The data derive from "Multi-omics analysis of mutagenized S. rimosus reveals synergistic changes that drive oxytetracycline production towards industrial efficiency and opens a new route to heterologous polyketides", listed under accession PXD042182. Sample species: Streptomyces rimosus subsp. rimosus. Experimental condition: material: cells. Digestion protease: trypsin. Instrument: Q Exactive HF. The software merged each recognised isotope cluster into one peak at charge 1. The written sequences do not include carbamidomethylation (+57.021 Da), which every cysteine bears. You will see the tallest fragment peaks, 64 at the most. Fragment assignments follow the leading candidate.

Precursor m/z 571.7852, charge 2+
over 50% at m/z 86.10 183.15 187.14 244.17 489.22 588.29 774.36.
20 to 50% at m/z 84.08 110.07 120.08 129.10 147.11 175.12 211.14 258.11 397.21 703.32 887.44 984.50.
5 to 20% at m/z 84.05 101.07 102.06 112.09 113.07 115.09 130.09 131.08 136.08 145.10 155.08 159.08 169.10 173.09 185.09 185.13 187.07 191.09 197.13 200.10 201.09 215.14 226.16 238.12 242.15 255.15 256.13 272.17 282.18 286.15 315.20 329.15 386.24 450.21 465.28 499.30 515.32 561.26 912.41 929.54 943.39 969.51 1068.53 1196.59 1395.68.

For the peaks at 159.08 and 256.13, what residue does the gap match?
The peaks are 97.05 apart, matching proline (P) with residue mass 97.05.

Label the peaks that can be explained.
175.12 y1, 489.22 y4, 588.29 y5, 703.32 y6, 774.36 y7, 887.44 y8, 984.50 y9, 159.08 b2, 256.13 b3, 238.12 b3-H2O, 131.08 a2, 282.18 int. PLA, 397.21 int. PLAD, 86.10 Imm-L/I, 112.09 Imm-R-NH3

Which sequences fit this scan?
GTPLADVPCGR - 99%

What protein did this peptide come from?
OtcR (otcR, A0A0C5CMX1), residues 139 to 149.